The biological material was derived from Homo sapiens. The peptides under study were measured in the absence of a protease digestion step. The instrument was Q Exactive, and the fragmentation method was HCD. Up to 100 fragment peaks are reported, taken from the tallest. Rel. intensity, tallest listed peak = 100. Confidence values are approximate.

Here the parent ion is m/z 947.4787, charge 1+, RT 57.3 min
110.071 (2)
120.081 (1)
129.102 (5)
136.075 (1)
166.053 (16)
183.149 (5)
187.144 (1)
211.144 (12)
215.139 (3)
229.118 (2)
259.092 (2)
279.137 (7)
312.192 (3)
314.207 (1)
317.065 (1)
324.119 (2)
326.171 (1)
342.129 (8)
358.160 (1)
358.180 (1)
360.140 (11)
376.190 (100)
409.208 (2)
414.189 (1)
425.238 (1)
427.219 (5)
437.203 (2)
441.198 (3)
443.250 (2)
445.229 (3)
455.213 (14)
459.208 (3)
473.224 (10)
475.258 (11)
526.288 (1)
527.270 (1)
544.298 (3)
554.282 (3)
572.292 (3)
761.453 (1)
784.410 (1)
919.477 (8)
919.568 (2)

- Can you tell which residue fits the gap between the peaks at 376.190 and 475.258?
  The two peaks differ by 99.068; this matches valine (V), residue mass 99.068.

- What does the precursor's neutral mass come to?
  Neutral mass: 946.471 Da; formula: (m/z − 1.00728) × 1.

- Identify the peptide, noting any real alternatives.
  1) EETIVPLM[+15.9949] [0.99]

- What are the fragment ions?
  376.190 -> y3; 166.053 -> y1; 455.213 -> b4-H2O; 211.144 -> internal-PL; 360.140 -> b3; 475.258 -> y4; 473.224 -> b4; 279.137 -> y2; 183.149 -> internal-PL-CO; 445.229 -> a4; 312.192 -> y3-CH4SO; 554.282 -> b5-H2O; 544.298 -> a5; 572.292 -> b5; 215.139 -> y2-CH4SO; 259.092 -> b2; 443.250 -> internal-ETIV; 314.207 -> internal-TIV; 358.180 -> y3-H2O

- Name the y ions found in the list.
  y1, y2, y3 and y4.

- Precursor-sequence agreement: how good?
  Calculated m/z 947.4754 implies an error of +3.5 ppm.

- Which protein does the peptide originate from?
  Centrosome-associated protein 350 (CEP350, Q5VT06), residues 2892 to 2899.